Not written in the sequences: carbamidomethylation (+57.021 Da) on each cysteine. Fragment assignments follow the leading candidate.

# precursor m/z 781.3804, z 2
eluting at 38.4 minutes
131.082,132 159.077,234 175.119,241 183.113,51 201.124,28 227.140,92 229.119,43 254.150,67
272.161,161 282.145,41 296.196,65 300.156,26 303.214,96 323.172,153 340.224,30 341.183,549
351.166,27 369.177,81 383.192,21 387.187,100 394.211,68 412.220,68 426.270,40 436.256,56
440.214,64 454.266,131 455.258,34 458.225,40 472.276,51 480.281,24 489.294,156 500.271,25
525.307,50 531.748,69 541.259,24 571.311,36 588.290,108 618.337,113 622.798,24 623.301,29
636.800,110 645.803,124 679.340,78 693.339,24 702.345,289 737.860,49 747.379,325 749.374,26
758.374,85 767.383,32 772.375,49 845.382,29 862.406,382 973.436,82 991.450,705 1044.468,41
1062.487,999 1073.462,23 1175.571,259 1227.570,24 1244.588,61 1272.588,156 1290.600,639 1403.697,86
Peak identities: y1 175.119, y2 303.214, y3 489.294, y4 618.337, y5 747.379, y6 862.406, y7 991.450, y8 1062.487, y8^2+ 531.748, y9 1175.571, y9^2+ 588.290, b3 300.156, b4 387.187, b5 500.271, b6 571.311, b10 1073.462, y6-NH3 845.382, y7-H2O 973.436, y8-H2O 1044.468, y10-H2O 1244.588, y10-H2O^2+ 622.798, y11-H2O^2+ 679.340, b3-H2O 282.145, b4-H2O 369.177, a2 159.077, a3 272.161, a5 472.276, precursor-H2O^2+ 772.375, int. IS-H2O 183.113, int. IS 201.124, y10-H2O^2+ M+1 623.301
Candidate: N(deam)AISIAEDEEWKR
P(correct): 98%
Modifications: deamidation on N1; Error: +2.7 ppm; Bond coverage: 10 of 12; Taxon: Homo sapiens; Precursor neutral mass: 1560.746 Da

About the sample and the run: The sample is from Homo sapiens. Proteins were subjected to digestion with trypsin. The method of fragmentation was HCD.